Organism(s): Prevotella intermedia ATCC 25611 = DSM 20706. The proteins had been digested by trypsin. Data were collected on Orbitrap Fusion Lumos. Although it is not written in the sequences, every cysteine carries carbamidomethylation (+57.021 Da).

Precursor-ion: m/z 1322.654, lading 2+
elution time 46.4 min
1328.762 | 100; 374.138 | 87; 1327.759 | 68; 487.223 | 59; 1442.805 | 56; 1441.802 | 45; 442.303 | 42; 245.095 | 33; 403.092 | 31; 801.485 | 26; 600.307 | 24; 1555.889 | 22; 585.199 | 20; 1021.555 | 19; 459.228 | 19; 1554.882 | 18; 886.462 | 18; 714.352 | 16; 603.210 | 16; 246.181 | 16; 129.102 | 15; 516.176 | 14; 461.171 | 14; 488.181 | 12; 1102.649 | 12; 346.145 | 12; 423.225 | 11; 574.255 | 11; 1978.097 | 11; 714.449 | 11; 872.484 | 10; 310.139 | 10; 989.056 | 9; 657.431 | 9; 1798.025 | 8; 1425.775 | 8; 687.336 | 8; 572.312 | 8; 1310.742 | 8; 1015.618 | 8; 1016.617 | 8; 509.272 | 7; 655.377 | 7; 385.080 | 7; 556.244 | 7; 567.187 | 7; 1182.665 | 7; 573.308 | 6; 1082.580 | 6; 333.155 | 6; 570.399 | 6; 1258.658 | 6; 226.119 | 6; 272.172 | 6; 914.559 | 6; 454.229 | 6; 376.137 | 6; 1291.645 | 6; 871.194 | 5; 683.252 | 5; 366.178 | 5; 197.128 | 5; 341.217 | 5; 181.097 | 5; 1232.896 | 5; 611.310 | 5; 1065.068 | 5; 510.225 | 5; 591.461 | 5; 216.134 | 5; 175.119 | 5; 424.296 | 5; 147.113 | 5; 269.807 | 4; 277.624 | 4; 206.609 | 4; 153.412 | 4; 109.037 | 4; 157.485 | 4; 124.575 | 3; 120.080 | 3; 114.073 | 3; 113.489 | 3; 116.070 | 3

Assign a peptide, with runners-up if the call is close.
CGSDLSPMELINPQSTISGSKPVVK 90%

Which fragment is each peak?
147.113 (y1); 246.181 (y2); 442.303 (y4); 570.399 (y5); 657.431 (y6); 714.449 (y7); 801.485 (y8); 914.559 (y9); 1015.618 (y10); 1102.649 (y11); 1327.759 (y13); 1441.802 (y14); 1554.882 (y15); 129.102 (y1-H2O); 424.296 (y4-H2O); 1310.742 (y13-NH3); 655.377 (y13-H2O++); 341.217 (internal LIN); 1016.617 (y10 M+1); 1328.762 (y13 M+1); 1442.805 (y14 M+1); 1555.889 (y15 M+1)

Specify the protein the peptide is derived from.
Methionine--tRNA ligase (metG, A0A2M8TIC0), residues 164 to 188.

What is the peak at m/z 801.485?
m/z 801.485 is labelled y8, which refers to the last 8 residues (SGSKPVVK), charge 1+.

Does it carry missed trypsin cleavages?
Zero.